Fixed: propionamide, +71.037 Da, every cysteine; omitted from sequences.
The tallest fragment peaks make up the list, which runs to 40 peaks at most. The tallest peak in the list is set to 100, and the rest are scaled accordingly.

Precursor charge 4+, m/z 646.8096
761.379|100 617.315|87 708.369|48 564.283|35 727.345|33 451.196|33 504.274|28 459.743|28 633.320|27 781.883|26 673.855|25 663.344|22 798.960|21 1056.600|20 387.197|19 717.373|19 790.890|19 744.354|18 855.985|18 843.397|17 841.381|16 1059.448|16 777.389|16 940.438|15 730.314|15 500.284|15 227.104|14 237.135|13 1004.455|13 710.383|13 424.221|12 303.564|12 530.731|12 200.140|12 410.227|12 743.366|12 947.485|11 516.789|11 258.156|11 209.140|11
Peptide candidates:
  LRIPDDHAISDLSM[Oxidation]YNYIEM[Oxidation]R (secure, 99%)
Modified residues: oxidation on M14 and oxidation on M20 | Formula: C111H174N30O37S2 | Calculated mass: 2583.2098 Da | Bond coverage: 11 of 20 | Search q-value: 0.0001 | Species: Bos taurus | Observed mass: 2583.209 Da | Residues the ladder does not order: L1-D6, I9-D11, E19-R21
Interpreted peaks:
- 451.196: y3
- 564.283: y4
- 727.345: y5
- 841.381: y6
- 1004.455: y7
- 710.383: b6
- 424.221: b7 2+
- 459.743: b8 2+
- 617.315: b11 2+
- 673.855: b12 2+
- 717.373: b13 2+
- 790.890: b14 2+
- 258.156: y2-CH4SO
- 387.197: y3-CH4SO
- 500.284: y4-CH4SO
- 663.344: y5-CH4SO
- 777.389: y6-CH4SO
- 708.369: b13-H2O 2+
- 781.883: b14-H2O 2+

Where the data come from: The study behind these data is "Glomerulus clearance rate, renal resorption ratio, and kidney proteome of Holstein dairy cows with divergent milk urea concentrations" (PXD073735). The origin of the sample is Bos taurus. The sample: strain: German Holstein; material: kidney cortex and medulla; medium: total mixed ration, 15% crude protein. Cleavage enzyme: trypsin. Acquired on Q Exactive HF.